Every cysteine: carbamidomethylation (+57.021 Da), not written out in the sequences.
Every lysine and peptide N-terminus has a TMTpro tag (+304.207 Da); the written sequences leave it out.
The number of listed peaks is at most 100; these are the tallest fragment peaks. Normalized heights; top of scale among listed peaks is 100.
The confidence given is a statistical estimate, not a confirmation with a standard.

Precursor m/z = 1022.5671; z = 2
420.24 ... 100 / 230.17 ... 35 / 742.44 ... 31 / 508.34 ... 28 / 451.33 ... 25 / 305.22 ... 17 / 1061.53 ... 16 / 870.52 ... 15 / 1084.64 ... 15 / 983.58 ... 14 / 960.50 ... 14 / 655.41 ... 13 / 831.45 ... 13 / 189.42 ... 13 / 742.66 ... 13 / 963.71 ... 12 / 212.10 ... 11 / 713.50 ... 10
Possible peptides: {"DPNSIETLQSFGK": "confident, 99%"}
Calculated mass: 2043.1134 Da | Precursor error: +3.1 ppm | Cleavages seen: 9 of 12 | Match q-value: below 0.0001 | Taxon: Mus musculus | Neutral mass: 2043.120 Da | Residues the ladder does not order: P2-I5
Marked peaks: 451.33 (y_1+), 508.34 (y_2+), 655.41 (y_3+), 742.44 (y_4+), 870.52 (y_5+), 983.58 (y_6+), 1084.64 (y_7+), 420.24 (b_1+), 831.45 (b_5+), 960.50 (b_6+), 1061.53 (b_7+), 212.10 (internal PN), 305.22 (intact tag)

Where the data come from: The sample comes from Mus musculus. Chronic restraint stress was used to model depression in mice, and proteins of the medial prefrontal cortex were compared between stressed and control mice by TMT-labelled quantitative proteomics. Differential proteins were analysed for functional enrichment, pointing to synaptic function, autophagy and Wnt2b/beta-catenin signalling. Enzymatic digestion was performed using trypsin. Note that the instrument was Orbitrap Fusion Lumos.